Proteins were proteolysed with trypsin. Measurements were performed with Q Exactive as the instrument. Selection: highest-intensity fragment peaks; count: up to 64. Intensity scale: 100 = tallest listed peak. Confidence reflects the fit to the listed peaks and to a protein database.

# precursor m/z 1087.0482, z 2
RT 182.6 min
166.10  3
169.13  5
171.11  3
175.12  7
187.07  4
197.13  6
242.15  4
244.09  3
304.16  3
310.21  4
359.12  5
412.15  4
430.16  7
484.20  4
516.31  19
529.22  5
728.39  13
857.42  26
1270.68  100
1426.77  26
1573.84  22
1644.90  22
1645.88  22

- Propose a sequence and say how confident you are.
  GDADAVAFGVPFIANPDLVER
Confidence in the match: 99%

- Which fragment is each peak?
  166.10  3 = ?
169.13  5 = int. VP-CO
171.11  3 = int. AV
175.12  7 = y1
187.07  4 = int. DA
197.13  6 = int. VP
242.15  4 = int. AVA
244.09  3 = b3
304.16  3 = y2
310.21  4 = ?
359.12  5 = b4
412.15  4 = b5-H2O
430.16  7 = b5
484.20  4 = ?
516.31  19 = y4
529.22  5 = b6
728.39  13 = y6
857.42  26 = ?
1270.68  100 = y11
1426.77  26 = y13
1573.84  22 = y14
1644.90  22 = ?
1645.88  22 = ?

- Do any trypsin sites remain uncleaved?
  No.

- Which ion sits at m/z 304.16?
  The ion at m/z 304.16 is y2, corresponding to the last 2 residues (ER), charge 1+.